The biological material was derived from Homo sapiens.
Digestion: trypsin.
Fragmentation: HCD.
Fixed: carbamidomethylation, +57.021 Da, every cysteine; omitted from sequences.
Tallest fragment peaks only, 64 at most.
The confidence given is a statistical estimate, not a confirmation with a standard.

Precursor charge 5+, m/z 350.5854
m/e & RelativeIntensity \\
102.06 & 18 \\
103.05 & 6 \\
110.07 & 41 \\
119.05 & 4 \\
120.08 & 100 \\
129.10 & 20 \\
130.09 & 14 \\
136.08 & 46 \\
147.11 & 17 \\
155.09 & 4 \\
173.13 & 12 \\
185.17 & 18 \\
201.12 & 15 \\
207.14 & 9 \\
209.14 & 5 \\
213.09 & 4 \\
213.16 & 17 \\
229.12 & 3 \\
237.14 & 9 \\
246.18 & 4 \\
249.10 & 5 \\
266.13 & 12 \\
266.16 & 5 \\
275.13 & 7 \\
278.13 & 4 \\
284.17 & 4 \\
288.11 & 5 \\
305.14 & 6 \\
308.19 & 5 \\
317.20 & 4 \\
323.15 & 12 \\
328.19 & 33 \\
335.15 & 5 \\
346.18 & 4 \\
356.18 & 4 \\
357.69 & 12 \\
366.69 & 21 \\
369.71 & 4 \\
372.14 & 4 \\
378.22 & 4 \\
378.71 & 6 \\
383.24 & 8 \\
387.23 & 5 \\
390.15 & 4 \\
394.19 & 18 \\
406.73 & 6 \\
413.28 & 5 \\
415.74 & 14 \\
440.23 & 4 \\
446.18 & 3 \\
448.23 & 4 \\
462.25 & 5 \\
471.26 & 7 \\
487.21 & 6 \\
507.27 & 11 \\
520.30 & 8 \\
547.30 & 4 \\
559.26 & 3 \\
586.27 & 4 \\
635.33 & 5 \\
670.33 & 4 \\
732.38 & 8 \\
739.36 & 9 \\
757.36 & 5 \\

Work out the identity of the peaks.
110.07 imm H | 120.08 imm F | 129.10 y1-H2O | 130.09 y1-NH3 | 136.08 imm Y | 147.11 y1 | 173.13 int(SL-CO) | 201.12 int(SL) | 209.14 int(HV-CO) | 213.09 int(PD) | 237.14 int(HV) | 246.18 y2 | 249.10 b2-NH3 | 266.13 b2 | 275.13 int(HH) | 305.14 b3-H2O | 323.15 b3 | 357.69 y6-H2O²⁺ | 366.69 y6²⁺ | 383.24 y3 | 390.15 int(DHH) | 394.19 b4 | 440.23 y7²⁺ | 487.21 int(PDHH) | 507.27 b5 | 520.30 y4 | 586.27 int(PDHHV) | 635.33 y5 | 670.33 b6 | 732.38 y6 | 739.36 b7-H2O | 757.36 b7

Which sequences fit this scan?
HQGALYSLFPDHHVK
Posterior probability: 99%